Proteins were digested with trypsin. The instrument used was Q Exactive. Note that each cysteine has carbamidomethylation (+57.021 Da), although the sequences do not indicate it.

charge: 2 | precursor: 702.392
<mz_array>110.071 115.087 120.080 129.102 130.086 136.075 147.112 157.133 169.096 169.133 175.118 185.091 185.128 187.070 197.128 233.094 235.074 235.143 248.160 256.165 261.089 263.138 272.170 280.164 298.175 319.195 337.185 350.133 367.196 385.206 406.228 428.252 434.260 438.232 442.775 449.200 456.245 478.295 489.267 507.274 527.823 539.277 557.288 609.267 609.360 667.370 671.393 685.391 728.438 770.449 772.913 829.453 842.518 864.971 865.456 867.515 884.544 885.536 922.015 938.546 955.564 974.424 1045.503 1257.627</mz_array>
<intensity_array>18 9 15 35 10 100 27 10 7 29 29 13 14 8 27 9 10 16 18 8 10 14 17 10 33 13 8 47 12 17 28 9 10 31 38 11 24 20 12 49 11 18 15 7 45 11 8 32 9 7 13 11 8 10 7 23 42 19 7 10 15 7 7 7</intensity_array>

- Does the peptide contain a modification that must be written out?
  No, nothing to report.

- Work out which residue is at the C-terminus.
  Arginine, i.e. R.

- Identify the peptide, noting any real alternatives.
  ADYVAPVFLRPR (high)

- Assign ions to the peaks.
  120.080 [immonium F], 136.075 [immonium Y], 175.118 [y1], 187.070 [b2], 272.170 [y2], 350.133 [b3], 434.260 [y7-NH3²⁺], 442.775 [y7²⁺], 449.200 [b4], 478.295 [y8²⁺], 527.823 [y9²⁺], 609.360 [y10²⁺], 671.393 [y5-NH3], 867.515 [y7-NH3], 884.544 [y7], 938.546 [y8-NH3]